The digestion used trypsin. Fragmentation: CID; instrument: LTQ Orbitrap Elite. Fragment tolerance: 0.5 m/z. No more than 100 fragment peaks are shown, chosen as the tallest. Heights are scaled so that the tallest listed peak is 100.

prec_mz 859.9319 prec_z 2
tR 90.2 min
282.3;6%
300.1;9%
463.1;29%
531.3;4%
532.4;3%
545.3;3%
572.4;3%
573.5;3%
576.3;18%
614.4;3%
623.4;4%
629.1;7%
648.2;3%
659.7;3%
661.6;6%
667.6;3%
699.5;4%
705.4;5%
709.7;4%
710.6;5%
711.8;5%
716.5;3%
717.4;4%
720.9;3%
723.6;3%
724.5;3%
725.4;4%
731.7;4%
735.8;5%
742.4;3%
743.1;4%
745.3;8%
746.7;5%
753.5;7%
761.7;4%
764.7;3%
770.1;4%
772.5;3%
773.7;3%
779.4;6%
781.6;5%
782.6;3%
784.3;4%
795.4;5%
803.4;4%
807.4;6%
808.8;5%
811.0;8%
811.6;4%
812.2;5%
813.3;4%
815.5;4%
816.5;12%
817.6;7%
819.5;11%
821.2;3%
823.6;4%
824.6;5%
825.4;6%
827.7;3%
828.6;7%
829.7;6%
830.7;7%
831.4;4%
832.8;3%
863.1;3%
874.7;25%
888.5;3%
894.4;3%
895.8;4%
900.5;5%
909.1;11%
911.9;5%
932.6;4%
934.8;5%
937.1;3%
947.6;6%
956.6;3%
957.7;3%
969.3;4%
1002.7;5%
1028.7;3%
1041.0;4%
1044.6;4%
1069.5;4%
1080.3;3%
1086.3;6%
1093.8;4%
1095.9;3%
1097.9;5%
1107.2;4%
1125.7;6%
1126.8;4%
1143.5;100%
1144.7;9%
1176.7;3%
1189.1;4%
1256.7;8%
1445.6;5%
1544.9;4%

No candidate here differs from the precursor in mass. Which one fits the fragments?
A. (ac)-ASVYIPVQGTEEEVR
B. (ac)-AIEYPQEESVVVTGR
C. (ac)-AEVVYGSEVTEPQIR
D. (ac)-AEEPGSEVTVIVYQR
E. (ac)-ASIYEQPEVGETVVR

Best fit: A
b and y ions that find a matching peak: 18 for A, 6 for B, 4 for C, 4 for D and 5 for E.

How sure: 99%
Fragment assignments: 819.5: y7+, 1143.5: y10+, 1256.7: y11+, 300.1: b3+, 463.1: b4+, 576.3: b5+, 772.5: b7+, 900.5: b8+, 1445.6: b13+, 1544.9: b14+, 282.3: b3-H2O+, 1144.7: y10+ M+1